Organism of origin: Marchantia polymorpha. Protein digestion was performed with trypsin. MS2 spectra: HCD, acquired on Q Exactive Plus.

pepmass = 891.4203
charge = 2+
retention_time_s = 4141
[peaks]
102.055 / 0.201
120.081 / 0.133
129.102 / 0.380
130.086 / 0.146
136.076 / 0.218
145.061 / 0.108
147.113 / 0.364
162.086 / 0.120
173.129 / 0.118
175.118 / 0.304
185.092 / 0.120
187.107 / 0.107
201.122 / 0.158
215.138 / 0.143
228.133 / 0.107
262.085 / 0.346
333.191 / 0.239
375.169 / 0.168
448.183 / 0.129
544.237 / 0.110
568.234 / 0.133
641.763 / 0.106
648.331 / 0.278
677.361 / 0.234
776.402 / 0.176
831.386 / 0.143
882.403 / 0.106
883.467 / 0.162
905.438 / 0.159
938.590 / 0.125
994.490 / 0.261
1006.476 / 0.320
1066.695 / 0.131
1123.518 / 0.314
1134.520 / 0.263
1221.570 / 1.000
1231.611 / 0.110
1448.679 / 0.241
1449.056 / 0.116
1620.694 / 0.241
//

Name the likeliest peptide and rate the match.
SVM[+15.9949]NLSQTEQSDLWK
Probability: 99%

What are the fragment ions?
| m/z | ion |
|---|---|
| 1221.570 | y10 |
| 129.102 | y1-H2O |
| 147.113 | y1 |
| 262.085 | internal-M[+15.9949]N |
| 1006.476 | y8 |
| 648.331 | y5 |
| 1134.520 | b10 |
| 1448.679 | y12 |
| 333.191 | y2 |
| 102.055 | immonium E |
| 776.402 | y6 |
| 375.169 | internal-M[+15.9949]NL |
| 905.438 | y7 |
| 201.122 | internal-LS |
| 130.086 | y1-NH3 |
| 448.183 | b4 |
| 173.129 | internal-LS-CO |
| 544.237 | b5-NH3 |
| 187.107 | b2 |
| 228.133 | internal-NL |
| 882.403 | parent-H2O^2+ |

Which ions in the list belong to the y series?
y1, y2, y5, y6, y7, y8, y10 and y12.

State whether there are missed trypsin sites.
It has none.

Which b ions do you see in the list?
b2, b4 and b10.